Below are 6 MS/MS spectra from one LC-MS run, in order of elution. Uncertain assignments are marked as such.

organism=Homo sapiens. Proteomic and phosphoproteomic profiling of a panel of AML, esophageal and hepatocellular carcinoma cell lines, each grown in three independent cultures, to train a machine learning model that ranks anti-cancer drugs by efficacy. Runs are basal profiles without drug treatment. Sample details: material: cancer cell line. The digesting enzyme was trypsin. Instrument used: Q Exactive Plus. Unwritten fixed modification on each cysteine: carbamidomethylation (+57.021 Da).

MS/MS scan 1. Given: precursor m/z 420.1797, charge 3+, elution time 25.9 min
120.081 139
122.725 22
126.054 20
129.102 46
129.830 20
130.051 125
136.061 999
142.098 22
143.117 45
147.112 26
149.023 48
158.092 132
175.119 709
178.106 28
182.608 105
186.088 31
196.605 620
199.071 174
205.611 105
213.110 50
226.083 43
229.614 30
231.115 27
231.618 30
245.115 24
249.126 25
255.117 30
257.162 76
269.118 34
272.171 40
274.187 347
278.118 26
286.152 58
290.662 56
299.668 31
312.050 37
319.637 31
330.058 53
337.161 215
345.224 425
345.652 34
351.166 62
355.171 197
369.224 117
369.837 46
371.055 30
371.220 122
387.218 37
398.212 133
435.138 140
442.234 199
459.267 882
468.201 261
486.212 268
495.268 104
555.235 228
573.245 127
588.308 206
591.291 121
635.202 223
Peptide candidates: {"ERS[Phospho]MSENAVR": 0.75, "ERSMS[Phospho]ENAVR": 0.25}
Too few site-determining ions to place the modification firmly.
Assigned peaks, assuming the first:
120.081 139 none
122.725 22 none
126.054 20 none
129.102 46 none
129.830 20 none
130.051 125 none
136.061 999 none
142.098 22 none
143.117 45 none
147.112 26 none
149.023 48 none
158.092 132 y1-NH3
175.119 709 y1
178.106 28 none
182.608 105 none
186.088 31 int NA
196.605 620 none
199.071 174 none
205.611 105 none
213.110 50 none
226.083 43 none
229.614 30 none
231.115 27 none
231.618 30 none
245.115 24 none
249.126 25 none
255.117 30 none
257.162 76 y2-NH3
269.118 34 none
272.171 40 none
274.187 347 y2
278.118 26 none
286.152 58 b2
290.662 56 none
299.668 31 none
312.050 37 none
319.637 31 none
330.058 53 none
337.161 215 none
345.224 425 y3
345.652 34 none
351.166 62 none
355.171 197 b3-H3PO4
369.224 117 none
369.837 46 none
371.055 30 none
371.220 122 none
387.218 37 none
398.212 133 none
435.138 140 b3-H2O
442.234 199 none
459.267 882 y4
468.201 261 none
486.212 268 b4-H3PO4
495.268 104 none
555.235 228 none
573.245 127 b5-H3PO4
588.308 206 y5
591.291 121 none
635.202 223 none

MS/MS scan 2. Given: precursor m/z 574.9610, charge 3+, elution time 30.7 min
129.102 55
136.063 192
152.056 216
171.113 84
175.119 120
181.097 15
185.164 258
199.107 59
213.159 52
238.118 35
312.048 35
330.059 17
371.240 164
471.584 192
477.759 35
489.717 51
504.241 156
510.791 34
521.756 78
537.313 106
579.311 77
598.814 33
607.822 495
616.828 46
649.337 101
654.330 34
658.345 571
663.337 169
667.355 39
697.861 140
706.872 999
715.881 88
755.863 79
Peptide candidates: {"LVPTGPTHREPS[Phospho]PVR": 0.98}
Intensity explained: 67%
Assigned peaks:
129.102 55 none
136.063 192 none
152.056 216 none
171.113 84 int PT-CO
175.119 120 y1
181.097 15 int PT-H2O
185.164 258 a2
199.107 59 int PT
213.159 52 b2
238.118 35 none
312.048 35 none
330.059 17 none
371.240 164 y3
471.584 192 none
477.759 35 none
489.717 51 none
504.241 156 y13+++
510.791 34 none
521.756 78 none
537.313 106 y5-H3PO4
579.311 77 y10-H3PO4++
598.814 33 none
607.822 495 y11-H3PO4++
616.828 46 none
649.337 101 none
654.330 34 none
658.345 571 y12-H3PO4++
663.337 169 none
667.355 39 none
697.861 140 none
706.872 999 y13-H3PO4++
715.881 88 none
755.863 79 y13++

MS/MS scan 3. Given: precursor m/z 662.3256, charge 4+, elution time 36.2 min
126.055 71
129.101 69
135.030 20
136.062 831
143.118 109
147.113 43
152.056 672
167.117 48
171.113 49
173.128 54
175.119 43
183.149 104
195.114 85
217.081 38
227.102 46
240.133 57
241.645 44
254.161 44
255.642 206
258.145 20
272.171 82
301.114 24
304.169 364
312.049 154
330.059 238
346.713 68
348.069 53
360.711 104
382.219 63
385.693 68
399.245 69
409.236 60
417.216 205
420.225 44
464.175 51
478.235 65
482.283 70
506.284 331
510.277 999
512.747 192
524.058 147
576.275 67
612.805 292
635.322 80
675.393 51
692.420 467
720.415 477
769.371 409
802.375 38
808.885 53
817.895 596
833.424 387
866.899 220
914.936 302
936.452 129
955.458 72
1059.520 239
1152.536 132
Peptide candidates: {"RPGAQPLPPPPPSQS[Phospho]PEPTEPHPR": 0.80, "RPGAQPLPPPPPS[Phospho]QSPEPTEPHPR": 0.20}
Too few site-determining ions to place the modification firmly.
Assigned peaks, assuming the first:
126.055 71 none
129.101 69 none
135.030 20 none
136.062 831 none
143.118 109 none
147.113 43 none
152.056 672 none
167.117 48 int PP-CO
171.113 49 none
173.128 54 none
175.119 43 y1
183.149 104 none
195.114 85 int PP
217.081 38 none
227.102 46 int PE
240.133 57 none
241.645 44 none
254.161 44 b2
255.642 206 b5++
258.145 20 none
272.171 82 y2
301.114 24 none
304.169 364 b6++
312.049 154 none
330.059 238 none
346.713 68 none
348.069 53 none
360.711 104 b7++
382.219 63 b4
385.693 68 none
399.245 69 none
409.236 60 none
417.216 205 y7++
420.225 44 none
464.175 51 none
478.235 65 none
482.283 70 a5
506.284 331 y4
510.277 999 b5
512.747 192 none
524.058 147 none
576.275 67 none
612.805 292 none
635.322 80 y5
675.393 51 none
692.420 467 a7
720.415 477 b7
769.371 409 y14-H3PO4++
802.375 38 none
808.885 53 none
817.895 596 y15-H3PO4++
833.424 387 y7
866.899 220 none
914.936 302 none
936.452 129 none
955.458 72 none
1059.520 239 y9
1152.536 132 none

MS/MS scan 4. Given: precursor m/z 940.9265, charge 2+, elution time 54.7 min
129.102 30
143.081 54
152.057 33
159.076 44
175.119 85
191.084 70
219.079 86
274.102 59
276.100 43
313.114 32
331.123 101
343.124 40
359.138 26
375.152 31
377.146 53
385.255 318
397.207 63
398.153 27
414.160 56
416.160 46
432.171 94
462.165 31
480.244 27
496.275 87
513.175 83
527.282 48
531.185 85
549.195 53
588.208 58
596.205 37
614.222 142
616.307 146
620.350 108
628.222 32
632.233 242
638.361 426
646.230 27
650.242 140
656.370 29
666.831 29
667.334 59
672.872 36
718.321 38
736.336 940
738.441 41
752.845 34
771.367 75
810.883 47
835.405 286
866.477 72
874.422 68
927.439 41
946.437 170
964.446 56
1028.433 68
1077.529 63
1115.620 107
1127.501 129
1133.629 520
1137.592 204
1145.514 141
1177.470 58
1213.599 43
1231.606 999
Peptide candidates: {"SMGTGDTPGLEVPSS[Phospho]PLR": 0.90, "SMGTGDTPGLEVPS[Phospho]SPLR": 0.10}
Too few site-determining ions to place the modification firmly.
Intensity explained: 77%
Assigned peaks, assuming the first:
129.102 30 none
143.081 54 none
152.057 33 none
159.076 44 int GT
175.119 85 y1
191.084 70 a2
219.079 86 b2
274.102 59 int TGD
276.100 43 b3
313.114 32 none
331.123 101 int GTGD
343.124 40 none
359.138 26 b4-H2O
375.152 31 int TGDT
377.146 53 b4
385.255 318 y3
397.207 63 int PGLE
398.153 27 none
414.160 56 none
416.160 46 b5-H2O
432.171 94 none
462.165 31 none
480.244 27 none
496.275 87 int PGLEV
513.175 83 none
527.282 48 none
531.185 85 b6-H2O
549.195 53 b6
588.208 58 none
596.205 37 none
614.222 142 none
616.307 146 y11++
620.350 108 none
628.222 32 none
632.233 242 b7-H2O
638.361 426 y6-H3PO4
646.230 27 none
650.242 140 b7
656.370 29 none
666.831 29 y12++
667.334 59 none
672.872 36 none
718.321 38 y6-H2O
736.336 940 y6
738.441 41 none
752.845 34 none
771.367 75 none
810.883 47 none
835.405 286 y7
866.477 72 y8-H3PO4
874.422 68 none
927.439 41 none
946.437 170 y8-H2O
964.446 56 y8
1028.433 68 b11-H2O
1077.529 63 y9
1115.620 107 none
1127.501 129 b12-H2O
1133.629 520 y11-H3PO4
1137.592 204 none
1145.514 141 b12
1177.470 58 none
1213.599 43 y11-H2O
1231.606 999 y11

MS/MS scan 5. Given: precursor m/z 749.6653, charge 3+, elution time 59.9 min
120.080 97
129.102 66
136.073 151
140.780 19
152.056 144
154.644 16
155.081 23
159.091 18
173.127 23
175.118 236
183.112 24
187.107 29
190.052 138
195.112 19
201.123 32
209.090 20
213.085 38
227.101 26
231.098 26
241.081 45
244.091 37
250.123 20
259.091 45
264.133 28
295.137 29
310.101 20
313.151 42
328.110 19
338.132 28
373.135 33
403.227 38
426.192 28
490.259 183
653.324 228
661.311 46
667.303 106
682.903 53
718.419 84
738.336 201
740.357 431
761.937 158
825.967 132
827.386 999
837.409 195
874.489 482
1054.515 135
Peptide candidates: {"VSGS[Phospho]PEQAVEENLSSYSLDR": 0.98}
Intensity explained: 66%
Assigned peaks:
120.080 97 none
129.102 66 none
136.073 151 imm. Y
140.780 19 none
152.056 144 none
154.644 16 none
155.081 23 none
159.091 18 none
173.127 23 int LS-CO
175.118 236 y1
183.112 24 int LS-H2O
187.107 29 b2
190.052 138 none
195.112 19 none
201.123 32 int LS
209.090 20 int PE-H2O
213.085 38 none
227.101 26 int PE
231.098 26 int EE-CO
241.081 45 int EE-H2O
244.091 37 int EN
250.123 20 none
259.091 45 int EE
264.133 28 none
295.137 29 none
310.101 20 none
313.151 42 b4-H3PO4
328.110 19 none
338.132 28 int SSY
373.135 33 int EEN
403.227 38 y3
426.192 28 none
490.259 183 y4
653.324 228 y5
661.311 46 none
667.303 106 b7-H3PO4
682.903 53 none
718.419 84 none
738.336 201 b8-H3PO4
740.357 431 y6
761.937 158 none
825.967 132 none
827.386 999 y7
837.409 195 b9-H3PO4
874.489 482 none
1054.515 135 y9

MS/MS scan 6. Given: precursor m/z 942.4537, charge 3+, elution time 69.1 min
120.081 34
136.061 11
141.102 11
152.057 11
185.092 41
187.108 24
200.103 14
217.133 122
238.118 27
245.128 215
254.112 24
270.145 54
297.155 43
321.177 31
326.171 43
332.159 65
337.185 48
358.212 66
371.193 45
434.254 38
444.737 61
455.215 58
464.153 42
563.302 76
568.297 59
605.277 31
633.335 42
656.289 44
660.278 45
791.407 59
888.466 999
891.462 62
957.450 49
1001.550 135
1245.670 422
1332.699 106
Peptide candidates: {"VSTTTDS[Phospho]PVSPAQAASPFIPLDELSSK": 0.45, "VSTTTDSPVS[Phospho]PAQAASPFIPLDELSSK": 0.40, "something else": 0.15}
Too few site-determining ions to place the modification firmly.
Assigned peaks, assuming the first:
120.081 34 imm. F
136.061 11 none
141.102 11 none
152.057 11 none
185.092 41 int SP
187.108 24 b2
200.103 14 int AQ
217.133 122 int PF-CO
238.118 27 none
245.128 215 int PF
254.112 24 none
270.145 54 b3-H2O
297.155 43 int PAQ
321.177 31 y3
326.171 43 int PLD
332.159 65 int SPF
337.185 48 none
358.212 66 int PFI
371.193 45 b4-H2O
434.254 38 none
444.737 61 y8++
455.215 58 int PLDE
464.153 42 none
563.302 76 y5
568.297 59 int PLDEL
605.277 31 b6
633.335 42 none
656.289 44 none
660.278 45 none
791.407 59 y7
888.466 999 y8
891.462 62 none
957.450 49 b10-H3PO4
1001.550 135 y9
1245.670 422 y11
1332.699 106 y12